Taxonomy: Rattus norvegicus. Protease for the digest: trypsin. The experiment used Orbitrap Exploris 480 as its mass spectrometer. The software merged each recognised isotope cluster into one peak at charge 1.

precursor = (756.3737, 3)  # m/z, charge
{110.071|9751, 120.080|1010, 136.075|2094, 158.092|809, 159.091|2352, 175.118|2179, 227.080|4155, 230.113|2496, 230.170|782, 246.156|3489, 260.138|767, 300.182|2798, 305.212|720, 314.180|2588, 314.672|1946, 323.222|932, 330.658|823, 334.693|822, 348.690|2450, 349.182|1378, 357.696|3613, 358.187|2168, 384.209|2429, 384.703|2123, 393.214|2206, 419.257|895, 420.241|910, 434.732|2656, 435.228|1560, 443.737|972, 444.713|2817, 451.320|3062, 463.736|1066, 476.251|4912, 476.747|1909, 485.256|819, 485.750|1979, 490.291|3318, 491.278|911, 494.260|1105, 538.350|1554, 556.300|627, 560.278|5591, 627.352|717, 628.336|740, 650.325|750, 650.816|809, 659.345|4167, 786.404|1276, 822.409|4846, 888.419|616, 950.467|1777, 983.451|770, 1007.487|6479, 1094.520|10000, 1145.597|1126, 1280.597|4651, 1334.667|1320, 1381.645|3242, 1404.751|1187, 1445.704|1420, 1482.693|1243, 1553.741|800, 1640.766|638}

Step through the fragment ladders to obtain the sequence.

Precursor neutral mass is 2266.099 Da (m/z 756.3737, charge state 3+).

y series, C-terminal end first, starting from the mass of water plus a proton (19.018):
y1 175.118: +156.100 = R
y2 246.156: +71.038 = A
y 560.278: +314.122 = tentatively Q + W, order unknown
y 659.345: +99.067 = V
y 822.409: +163.064 = Y
y 950.467: +128.058 = Q
y 1007.487: +57.020 = G
y 1094.520: +87.033 = S
y 1280.597: +186.077 = W
y 1381.645: +101.048 = T
y 1482.693: +101.048 = T
y 1553.741: +71.048 = A
y 1640.766: +87.025 = S
Step from the last y ion to MH+: 626.34 = an unassigned stretch

Reading the b ions from the N-terminus, with a proton (1.007) as the start:
b1 419.257: +418.250 = N with the terminal +304.21
b2 490.291: +71.034 = A
b3 627.352: +137.061 = H
b 1445.704: +818.352 = an unassigned stretch

Combined: [+304.2071]-NAHSATTWSGQYV{314.122}AR. These steps give only the mass of each gap.

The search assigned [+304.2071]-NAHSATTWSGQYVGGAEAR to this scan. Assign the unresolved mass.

The gap of 314.122 is GGAE, calculated 314.123.
Its calculated mass is 2266.105 Da, and the precursor gives 2266.099.

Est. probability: 0.99
Fragment assignments:
110.071,H immonium
136.075,Y immonium
158.092,y(1)-NH3
159.091,W immonium
175.118,y(1)
246.156,y(2)
305.212,cleaved tag
314.180,b(3)²⁺
348.690,b(4)-H2O²⁺
349.182,b(4)-NH3²⁺
357.696,b(4)²⁺
384.209,b(5)-H2O²⁺
384.703,b(5)-NH3²⁺
393.214,b(5)²⁺
419.257,b(1)
434.732,b(6)-H2O²⁺
435.228,b(6)-NH3²⁺
443.737,b(6)²⁺
485.750,b(7)-NH3²⁺
490.291,b(2)
494.260,b(7)²⁺
560.278,y(6)
627.352,b(3)
650.325,b(10)-H2O²⁺
650.816,b(10)-NH3²⁺
659.345,y(7)
822.409,y(8)
950.467,y(9)
1007.487,y(10)
1094.520,y(11)
1280.597,y(12)
1381.645,y(13)
1445.704,b(11)
1482.693,y(14)
1553.741,y(15)
1640.766,y(16)